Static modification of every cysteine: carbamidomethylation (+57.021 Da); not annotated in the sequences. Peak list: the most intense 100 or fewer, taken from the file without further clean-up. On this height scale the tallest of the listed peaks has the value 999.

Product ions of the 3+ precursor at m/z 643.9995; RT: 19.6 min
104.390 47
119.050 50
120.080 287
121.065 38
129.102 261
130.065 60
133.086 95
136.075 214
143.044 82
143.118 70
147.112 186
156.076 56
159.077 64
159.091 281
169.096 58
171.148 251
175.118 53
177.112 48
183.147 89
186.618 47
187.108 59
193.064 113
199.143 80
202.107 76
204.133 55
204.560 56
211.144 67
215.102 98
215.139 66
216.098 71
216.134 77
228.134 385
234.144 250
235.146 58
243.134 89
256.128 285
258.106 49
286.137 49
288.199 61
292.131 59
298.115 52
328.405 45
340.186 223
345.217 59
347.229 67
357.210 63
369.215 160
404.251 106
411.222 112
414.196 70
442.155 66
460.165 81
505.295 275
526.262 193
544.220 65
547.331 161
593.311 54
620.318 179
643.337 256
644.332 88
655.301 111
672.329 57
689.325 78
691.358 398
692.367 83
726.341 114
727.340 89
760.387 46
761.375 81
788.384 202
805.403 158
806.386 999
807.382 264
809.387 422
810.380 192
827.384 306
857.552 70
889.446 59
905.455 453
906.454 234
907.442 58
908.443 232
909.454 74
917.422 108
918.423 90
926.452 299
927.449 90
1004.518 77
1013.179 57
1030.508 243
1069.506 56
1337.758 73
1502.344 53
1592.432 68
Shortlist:
1. APIEWETVVVDAN(deam)TGISK - firm, 99%
Chemical formula: C86H136N20O30 | Mass error: +1.8 ppm | Intensity explained: 60% | Bonds covered: 14 of 17 | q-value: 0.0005 | Source protein: Isocitrate dehydrogenase [NAD] regulatory subunit A, mitochondrial (idhA, Q55BI2) | Protein positions: 51-68
Labelled peaks:
- y1-18, 129.102
- y1, 147.112
- int(TG), 159.077
- W immonium, 159.091
- b2, 169.096
- int(VV-28), 171.148
- int(PI-28), 183.147
- int(VD-28), 187.108
- int(VV), 199.143
- int(PI), 211.144
- int(VD), 215.102
- int(IE-28), 215.139
- y2-18, 216.134
- y2, 234.144
- y2 iso1, 235.146
- int(IE), 243.134
- int(VDA), 286.137
- int(PIE), 340.186
- y3, 347.229
- y4, 404.251
- b4, 411.222
- y5, 505.295
- int(PIEW), 526.262
- y6, 620.318
- int(PIEWE), 655.301
- y7, 691.358
- y7 iso1, 692.367
- b6, 726.341
- b6 iso1, 727.340
- y14^2+, 760.387
- y8-18, 788.384
- y8, 806.386
- y8 iso1, 807.382
- b7-18, 809.387
- b7, 827.384
- y9, 905.455
- y9 iso1, 906.454
- b8-18, 908.443
- b8-18 iso1, 909.454
- b8, 926.452
- b8 iso1, 927.449
- y10, 1004.518

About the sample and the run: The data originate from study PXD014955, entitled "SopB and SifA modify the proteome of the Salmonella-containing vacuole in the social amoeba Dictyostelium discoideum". Organisms in this study: Dictyostelium discoideum and Salmonella enterica subsp. enterica serovar Typhimurium str. 14028S. Digested with trypsin. Acquisition details: instrument Q Exactive, fragmentation HCD.